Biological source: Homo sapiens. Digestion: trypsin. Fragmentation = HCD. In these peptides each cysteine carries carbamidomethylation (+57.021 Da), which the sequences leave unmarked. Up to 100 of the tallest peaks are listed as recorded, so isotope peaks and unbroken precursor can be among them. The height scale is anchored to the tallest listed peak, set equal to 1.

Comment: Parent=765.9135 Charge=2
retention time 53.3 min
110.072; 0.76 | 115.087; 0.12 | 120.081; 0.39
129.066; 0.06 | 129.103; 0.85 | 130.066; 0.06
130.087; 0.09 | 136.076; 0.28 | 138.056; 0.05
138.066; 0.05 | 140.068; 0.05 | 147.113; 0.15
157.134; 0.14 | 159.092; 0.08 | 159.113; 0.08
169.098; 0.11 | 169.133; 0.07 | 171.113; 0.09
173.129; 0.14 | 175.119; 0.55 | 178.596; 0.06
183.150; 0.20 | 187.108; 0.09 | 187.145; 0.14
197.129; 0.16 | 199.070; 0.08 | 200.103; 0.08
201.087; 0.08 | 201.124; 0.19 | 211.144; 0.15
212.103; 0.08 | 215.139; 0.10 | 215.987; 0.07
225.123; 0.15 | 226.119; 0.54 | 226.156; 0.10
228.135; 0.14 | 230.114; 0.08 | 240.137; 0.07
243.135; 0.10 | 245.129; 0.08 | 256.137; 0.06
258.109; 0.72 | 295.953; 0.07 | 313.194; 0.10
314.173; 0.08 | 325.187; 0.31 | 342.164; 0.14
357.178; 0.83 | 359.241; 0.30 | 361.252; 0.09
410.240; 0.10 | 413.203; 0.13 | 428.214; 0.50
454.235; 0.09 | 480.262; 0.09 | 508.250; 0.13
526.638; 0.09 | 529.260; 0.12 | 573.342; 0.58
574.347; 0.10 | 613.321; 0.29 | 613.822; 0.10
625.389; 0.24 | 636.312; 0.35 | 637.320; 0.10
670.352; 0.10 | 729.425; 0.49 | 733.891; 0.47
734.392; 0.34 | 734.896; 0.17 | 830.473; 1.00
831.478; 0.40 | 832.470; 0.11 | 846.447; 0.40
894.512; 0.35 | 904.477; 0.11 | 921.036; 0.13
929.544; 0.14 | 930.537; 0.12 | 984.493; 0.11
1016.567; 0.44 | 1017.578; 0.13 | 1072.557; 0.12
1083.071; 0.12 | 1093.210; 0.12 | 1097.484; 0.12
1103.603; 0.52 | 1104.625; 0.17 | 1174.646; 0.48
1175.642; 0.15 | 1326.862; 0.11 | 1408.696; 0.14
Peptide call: [Carbamyl]-DVVASSVTGVVDLAR (confidence 0.99)
Calculated monoisotopic mass: 1529.8049 Da
Precursor error: +4.9 ppm
Explained intensity: 38%
Bond coverage: 10 of 14
Protein: Perilipin-5 (PLIN5, Q00G26)
Protein's organism: Homo sapiens
Stretches of unproven order: D1-V2, G9-V10, V11-D12, L13-A14
Fragment matches: y1 at 175.119 | a2 at 230.114 | b2 at 258.109 | internal VVD at 314.173 | b3 at 357.178 | y3 at 359.241 | b4 at 428.214 | y5 at 573.342 | y5 M+1 at 574.347 | y7 at 729.425 | y8 at 830.473 | y8 M+1 at 831.478 | y9 at 929.544 | y10 at 1016.567 | y10 M+1 at 1017.578 | y11 at 1103.603 | y12 at 1174.646 | y12 M+1 at 1175.642